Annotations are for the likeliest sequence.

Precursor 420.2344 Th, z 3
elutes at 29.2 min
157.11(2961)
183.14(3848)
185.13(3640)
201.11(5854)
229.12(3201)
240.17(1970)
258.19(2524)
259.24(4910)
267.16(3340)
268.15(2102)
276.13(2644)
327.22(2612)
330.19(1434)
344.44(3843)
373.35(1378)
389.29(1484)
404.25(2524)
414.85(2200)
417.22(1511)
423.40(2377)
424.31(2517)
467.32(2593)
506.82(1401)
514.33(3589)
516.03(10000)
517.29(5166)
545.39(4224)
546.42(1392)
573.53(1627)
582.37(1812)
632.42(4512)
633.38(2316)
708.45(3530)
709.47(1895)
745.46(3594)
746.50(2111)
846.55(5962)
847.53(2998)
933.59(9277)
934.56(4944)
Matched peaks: 276.13 is y2 +EK | 404.25 is y3 +K | 517.29 is y4 +L | 632.42 is y5 +D | 745.46 is y6 +L | 373.35 is y6^2 | 846.55 is y7 +T | 933.59 is y8 +S | 467.32 is y8^2 | 516.03 is y9^2 +P | 344.44 is y9^3 | 573.53 is y10^2 +D | 229.12 is b2 +ID | 514.33 is b5 +PST | 506.82 is y9-H2O^2 | 201.11 is a2 | 633.38 is y5 iso1 | 746.50 is y6 iso1 | 847.53 is y7 iso1 | 934.56 is y8 iso1
Suggested sequence: IDPSTLDLKEK (prob. 0.99)
Chemical formula: C55H95N13O20
Explained intensity: 60%
Order not fixed by the main ion series: E10-K11

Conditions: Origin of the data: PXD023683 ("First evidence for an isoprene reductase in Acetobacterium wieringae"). Sample details: organism: enrichment culture (Acetobacterium wieringae and Comamonas sp.); material: cells; medium: H2/bicarbonate minimal medium; treatment: isoprene; time: 10 days. Proteolytic enzyme: trypsin. The measurements used Orbitrap Fusion Lumos as the mass spectrometer and HCD for fragmentation. Fragment masses are of low resolution, good to about 0.5 m/z.